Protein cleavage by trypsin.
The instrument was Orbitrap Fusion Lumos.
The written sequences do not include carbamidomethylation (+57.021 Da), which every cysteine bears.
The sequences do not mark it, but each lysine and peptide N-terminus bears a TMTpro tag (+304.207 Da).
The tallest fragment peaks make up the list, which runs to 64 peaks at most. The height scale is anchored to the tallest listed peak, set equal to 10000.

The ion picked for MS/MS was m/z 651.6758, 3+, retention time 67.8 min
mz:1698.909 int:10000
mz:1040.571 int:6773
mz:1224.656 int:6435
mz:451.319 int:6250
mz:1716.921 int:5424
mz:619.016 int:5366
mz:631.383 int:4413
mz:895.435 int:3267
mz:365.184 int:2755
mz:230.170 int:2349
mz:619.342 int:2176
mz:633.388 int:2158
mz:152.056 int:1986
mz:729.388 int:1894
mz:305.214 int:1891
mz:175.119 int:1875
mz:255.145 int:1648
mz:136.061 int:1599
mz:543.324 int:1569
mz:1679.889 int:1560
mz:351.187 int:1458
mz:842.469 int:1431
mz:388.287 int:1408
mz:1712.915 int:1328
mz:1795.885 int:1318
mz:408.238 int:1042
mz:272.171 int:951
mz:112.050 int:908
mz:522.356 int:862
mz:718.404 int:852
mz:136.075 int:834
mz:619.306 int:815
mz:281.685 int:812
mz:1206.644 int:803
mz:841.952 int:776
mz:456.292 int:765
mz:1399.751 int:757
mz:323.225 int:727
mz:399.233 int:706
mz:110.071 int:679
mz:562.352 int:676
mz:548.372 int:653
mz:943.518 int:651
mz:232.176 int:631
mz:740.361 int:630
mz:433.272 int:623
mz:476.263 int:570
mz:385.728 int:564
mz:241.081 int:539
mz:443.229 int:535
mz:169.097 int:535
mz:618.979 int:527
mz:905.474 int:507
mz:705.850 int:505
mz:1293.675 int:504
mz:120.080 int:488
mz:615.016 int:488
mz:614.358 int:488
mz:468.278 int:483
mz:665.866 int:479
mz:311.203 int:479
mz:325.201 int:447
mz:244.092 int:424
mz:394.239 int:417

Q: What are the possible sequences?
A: TRS(+79.97)PSPTLGESLAPR, probability 0.95

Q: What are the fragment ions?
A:
m/z 175.12: y1
m/z 272.17: y2
m/z 456.29: y4
m/z 543.32: y5
m/z 729.39: y7
m/z 842.47: y8
m/z 943.52: y9
m/z 1040.57: y10
m/z 1224.66: y12
m/z 281.69: b2++
m/z 365.18: b3++
m/z 705.85: b10++
m/z 255.15: y2-NH3
m/z 1293.68: y13-H3PO4
m/z 631.38: b3-H3PO4
m/z 895.44: b5-H2O
m/z 408.24: b5-H3PO4++
m/z 1399.75: b11-H3PO4
m/z 740.36: b11-H2O++
m/z 619.02: prec-H3PO4+++
m/z 169.10: internal AP
m/z 305.21: intact tag